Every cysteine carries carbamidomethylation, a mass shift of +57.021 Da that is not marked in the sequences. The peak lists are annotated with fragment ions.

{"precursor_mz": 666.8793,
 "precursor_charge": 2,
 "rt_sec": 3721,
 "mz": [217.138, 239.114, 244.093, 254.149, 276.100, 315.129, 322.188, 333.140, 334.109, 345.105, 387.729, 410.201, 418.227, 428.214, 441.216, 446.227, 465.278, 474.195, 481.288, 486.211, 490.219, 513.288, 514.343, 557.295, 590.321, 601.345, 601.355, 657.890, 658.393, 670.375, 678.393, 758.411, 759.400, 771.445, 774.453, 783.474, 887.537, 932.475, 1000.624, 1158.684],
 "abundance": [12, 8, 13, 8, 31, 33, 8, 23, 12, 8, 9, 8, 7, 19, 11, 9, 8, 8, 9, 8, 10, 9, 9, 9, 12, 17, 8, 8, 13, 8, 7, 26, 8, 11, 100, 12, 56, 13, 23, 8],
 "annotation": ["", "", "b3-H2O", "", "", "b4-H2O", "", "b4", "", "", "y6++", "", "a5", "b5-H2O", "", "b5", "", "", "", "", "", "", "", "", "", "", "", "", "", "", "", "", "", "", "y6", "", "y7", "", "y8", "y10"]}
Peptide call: SSSAILPFLEIR
How sure: probable
Lower-ranked matches: none found
Modifications: none; Chemical formula: C61H101N15O18; Error: -0.6 ppm; Intensity explained: 49%; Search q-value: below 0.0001; Taxon: Arabidopsis thaliana

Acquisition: The sample originates from Arabidopsis thaliana. Sample details: extract: IgG bead affinity purification, in-gel tryptic digest. Protein digestion was performed with trypsin. MS used: maXis.